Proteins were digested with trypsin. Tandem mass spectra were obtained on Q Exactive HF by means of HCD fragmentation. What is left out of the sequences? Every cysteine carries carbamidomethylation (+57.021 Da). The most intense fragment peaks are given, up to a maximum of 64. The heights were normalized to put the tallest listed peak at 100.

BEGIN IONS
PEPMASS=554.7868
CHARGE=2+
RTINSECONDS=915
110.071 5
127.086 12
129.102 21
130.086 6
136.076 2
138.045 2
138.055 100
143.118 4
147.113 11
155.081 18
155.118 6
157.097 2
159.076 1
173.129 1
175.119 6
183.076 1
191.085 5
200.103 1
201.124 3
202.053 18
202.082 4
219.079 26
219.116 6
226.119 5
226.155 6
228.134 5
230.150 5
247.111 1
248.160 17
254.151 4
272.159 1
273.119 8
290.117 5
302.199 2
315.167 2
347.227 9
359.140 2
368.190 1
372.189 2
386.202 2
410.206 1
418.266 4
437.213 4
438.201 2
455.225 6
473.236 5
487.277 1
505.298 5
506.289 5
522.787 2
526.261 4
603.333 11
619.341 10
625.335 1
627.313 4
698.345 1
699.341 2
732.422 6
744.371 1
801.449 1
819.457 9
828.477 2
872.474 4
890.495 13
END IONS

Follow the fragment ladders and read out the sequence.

The uncharged mass of the precursor at m/z 554.7868 (2+) is 1107.559 Da.

Take water plus a proton (19.018) as the start and read the y series from the C-terminus:
y1 147.113: +128.095 = K
y2 248.160: +101.047 = T
y3 347.227: +99.067 = V
y4 418.266: +71.039 = A
y5 505.298: +87.032 = S
y6 619.341: +114.043 = N
y7 732.422: +113.081 = L/I
y8 819.457: +87.035 = S
y9 890.495: +71.038 = A
Remaining mass between the last y ion and MH+: 218.07 = a gap (could be A + M(+15.99), or M + S, in either order)

b series, read from the N-terminus, starting from a proton (1.007):
b2 219.079: +218.072 = a gap (could be A + M(+15.99), or M + S, in either order)
b3 290.117: +71.038 = A

Putting the steps together: <218.072>ASLNSAVTK. This is not a full sequence. L stands for leucine or isoleucine, which have the same mass.

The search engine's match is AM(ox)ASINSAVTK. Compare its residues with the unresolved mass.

The gap of 218.072 is AM(ox), calculated 218.073.
Calculated mass 1107.559 Da; observed 1107.559 Da.

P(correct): 99%
Peak labels: 147.113 (y1) | 248.160 (y2) | 347.227 (y3) | 418.266 (y4) | 505.298 (y5) | 619.341 (y6) | 732.422 (y7) | 819.457 (y8) | 890.495 (y9) | 219.079 (b2) | 290.117 (b3) | 129.102 (y1-H2O) | 130.086 (y1-NH3) | 230.150 (y2-H2O) | 801.449 (y8-H2O) | 872.474 (y9-H2O) | 155.081 (b2-CH4SO) | 226.119 (b3-CH4SO) | 359.140 (b4-H2O) | 627.313 (b7-CH4SO) | 698.345 (b8-CH4SO) | 191.085 (a2) | 522.787 (precursor-CH4SO++) | 254.151 (internal ASI-H2O) | 272.159 (internal ASI) | 273.119 (internal NSA) | 315.167 (internal SIN) | 372.189 (internal NSAV) | 386.202 (internal ASIN)